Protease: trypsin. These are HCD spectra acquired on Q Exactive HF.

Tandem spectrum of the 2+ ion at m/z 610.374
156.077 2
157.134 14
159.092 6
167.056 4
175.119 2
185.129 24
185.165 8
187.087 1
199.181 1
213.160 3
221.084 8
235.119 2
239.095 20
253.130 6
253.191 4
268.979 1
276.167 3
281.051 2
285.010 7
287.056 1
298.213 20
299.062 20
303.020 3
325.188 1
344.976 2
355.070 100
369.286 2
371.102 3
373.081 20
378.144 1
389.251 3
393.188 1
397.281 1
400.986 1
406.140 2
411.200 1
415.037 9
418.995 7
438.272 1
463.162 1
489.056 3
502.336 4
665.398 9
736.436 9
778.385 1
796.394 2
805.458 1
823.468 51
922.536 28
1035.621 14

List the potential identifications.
{"ALLVSAYLLTR": "99%"}

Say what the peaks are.
823.468 = y7, 922.536 = y8, 185.129 = b2, 298.213 = b3, 157.134 = a2, 1035.621 = y9, 736.436 = y6, 665.398 = y5, 185.165 = LV-CO internal, 502.336 = y4, 276.167 = y2, 213.160 = LV internal, 389.251 = y3, 175.119 = y1, 369.286 = a4, 397.281 = b4, 805.458 = y7-H2O

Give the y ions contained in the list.
y1, y2, y3, y4, y5, y6, y7, y8 and y9.

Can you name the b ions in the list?
b2, b3 and b4.

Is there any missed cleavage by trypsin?
No, none.

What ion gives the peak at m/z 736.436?
The peak at m/z 736.436 is the ion y6, which here means the last 6 residues (AYLLTR), charge 1+.